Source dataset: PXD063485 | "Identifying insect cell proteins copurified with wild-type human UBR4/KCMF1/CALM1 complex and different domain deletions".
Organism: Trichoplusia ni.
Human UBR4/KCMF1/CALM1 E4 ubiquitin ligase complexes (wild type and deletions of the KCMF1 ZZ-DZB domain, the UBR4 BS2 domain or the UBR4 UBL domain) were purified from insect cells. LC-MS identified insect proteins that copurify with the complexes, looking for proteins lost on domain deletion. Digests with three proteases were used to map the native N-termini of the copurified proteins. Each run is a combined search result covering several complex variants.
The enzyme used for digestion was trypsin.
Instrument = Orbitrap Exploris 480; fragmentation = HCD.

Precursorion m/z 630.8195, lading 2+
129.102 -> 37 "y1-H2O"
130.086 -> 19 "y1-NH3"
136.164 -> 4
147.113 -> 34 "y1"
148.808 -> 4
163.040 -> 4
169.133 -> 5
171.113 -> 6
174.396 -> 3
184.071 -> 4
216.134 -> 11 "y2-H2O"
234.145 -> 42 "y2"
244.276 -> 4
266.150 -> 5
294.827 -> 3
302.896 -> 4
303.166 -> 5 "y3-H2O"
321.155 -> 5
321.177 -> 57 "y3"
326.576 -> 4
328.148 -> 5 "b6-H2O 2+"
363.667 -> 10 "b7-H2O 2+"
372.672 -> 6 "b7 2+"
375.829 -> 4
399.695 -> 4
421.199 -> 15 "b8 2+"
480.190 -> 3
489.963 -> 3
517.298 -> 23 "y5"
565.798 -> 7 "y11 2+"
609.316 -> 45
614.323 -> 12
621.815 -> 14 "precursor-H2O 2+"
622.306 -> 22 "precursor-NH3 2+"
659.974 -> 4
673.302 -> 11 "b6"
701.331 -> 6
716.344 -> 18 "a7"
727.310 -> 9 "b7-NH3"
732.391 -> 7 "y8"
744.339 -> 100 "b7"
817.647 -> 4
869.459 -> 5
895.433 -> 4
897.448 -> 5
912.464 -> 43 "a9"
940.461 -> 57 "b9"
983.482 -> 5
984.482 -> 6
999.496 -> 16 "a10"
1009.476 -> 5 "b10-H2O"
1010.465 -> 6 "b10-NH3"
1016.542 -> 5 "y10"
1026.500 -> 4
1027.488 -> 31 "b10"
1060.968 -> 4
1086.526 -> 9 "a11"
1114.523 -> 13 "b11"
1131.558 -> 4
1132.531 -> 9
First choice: [Carbamyl]-SNQRGSAPVSSK
Chance of being right: 85%
Modifications: carbamylation on the N-terminus; Molecular formula: C49H85N19O20; Mass error: +2.1 ppm; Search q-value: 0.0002